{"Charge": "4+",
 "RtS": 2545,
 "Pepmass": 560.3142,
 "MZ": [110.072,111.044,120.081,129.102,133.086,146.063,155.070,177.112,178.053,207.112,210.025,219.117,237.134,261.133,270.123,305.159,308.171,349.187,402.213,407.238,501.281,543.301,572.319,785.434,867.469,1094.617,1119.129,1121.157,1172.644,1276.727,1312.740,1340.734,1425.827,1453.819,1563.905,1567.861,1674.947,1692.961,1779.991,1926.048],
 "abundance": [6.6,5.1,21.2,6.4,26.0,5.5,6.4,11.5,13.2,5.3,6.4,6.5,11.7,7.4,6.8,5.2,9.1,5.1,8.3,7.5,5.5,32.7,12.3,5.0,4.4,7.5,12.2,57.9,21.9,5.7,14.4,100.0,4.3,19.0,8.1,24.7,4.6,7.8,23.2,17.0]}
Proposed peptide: M[+15.9949]VKVLDAVRGSPAINVAVHVF
Certainty: probable, 90%
Modified residues: oxidation on M1
Formula: C101H168N28O27S
Theoretical neutral mass: 2237.2354 Da
Mass error: -3.5 ppm
Bonds covered: 7 of 20
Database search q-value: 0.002
From protein: Transthyretin (TTR, P02766)
Protein positions: 33-53
Organism: Homo sapiens
Fragment matches:
  402.213 y3 +HVF
  501.281 y4 +V
  572.319 y5 +A
  785.434 y7 +NV
  1172.644 b11
  1340.734 b13 +PA
  1453.819 b14 +I
  1567.861 b15 +N
  1276.727 b13-CH4SO
  219.117 a2
  1312.740 a13
  1425.827 a14
  237.134 int VH
  308.171 int AVH
  407.238 int VAVH
  110.072 imm H
  120.081 imm F

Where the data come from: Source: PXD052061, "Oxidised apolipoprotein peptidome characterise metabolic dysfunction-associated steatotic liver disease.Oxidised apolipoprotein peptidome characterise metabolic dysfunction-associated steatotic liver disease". Species: Homo sapiens. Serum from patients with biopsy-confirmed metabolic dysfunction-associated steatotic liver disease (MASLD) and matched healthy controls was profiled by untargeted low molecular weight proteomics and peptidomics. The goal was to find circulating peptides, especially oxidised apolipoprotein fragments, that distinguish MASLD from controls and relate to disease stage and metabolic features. Sample details: material: serum. No digest: the peptides were measured without adding a protease. Measurements were performed with Q Exactive as the instrument.